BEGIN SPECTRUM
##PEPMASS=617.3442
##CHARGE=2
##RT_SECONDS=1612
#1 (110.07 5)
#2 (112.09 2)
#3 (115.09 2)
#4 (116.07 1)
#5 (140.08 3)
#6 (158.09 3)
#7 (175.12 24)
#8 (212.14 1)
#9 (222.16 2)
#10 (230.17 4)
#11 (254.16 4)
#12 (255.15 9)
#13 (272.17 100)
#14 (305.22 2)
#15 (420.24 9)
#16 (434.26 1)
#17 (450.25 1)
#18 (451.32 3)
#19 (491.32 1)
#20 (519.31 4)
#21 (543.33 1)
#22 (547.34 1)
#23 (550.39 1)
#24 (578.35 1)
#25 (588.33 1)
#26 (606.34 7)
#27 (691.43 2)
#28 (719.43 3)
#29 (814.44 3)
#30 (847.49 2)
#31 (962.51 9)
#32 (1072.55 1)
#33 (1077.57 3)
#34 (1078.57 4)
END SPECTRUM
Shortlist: {"[+304.2071]-DVSLQDPR": "99%"}
Monoisotopic mass: 1232.6686 Da | Precursor mass error: +4.3 ppm | Species: Mus musculus | Neutral mass: 1232.674 Da | Order not shown by the fragments: none
Fragment matches:
y1+: 175.12
y2+: 272.17
y7+: 814.44
b1+: 420.24
b2+: 519.31
b3+: 606.34
b4+: 719.43
b5+: 847.49
b6+: 962.51
y1-NH3+: 158.09
y2-H2O+: 254.16
y2-NH3+: 255.15
b3-H2O+: 588.33
a2+: 491.32
a3+: 578.35
a4+: 691.43
Imm-R-NH3: 112.09
tag ion: 305.22

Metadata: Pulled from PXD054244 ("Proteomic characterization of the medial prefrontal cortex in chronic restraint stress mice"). Organism of origin: Mus musculus. Sample conditions: material: medial prefrontal cortex. The peptides come from proteins digested with trypsin. The experiment used Orbitrap Fusion Lumos as its mass spectrometer.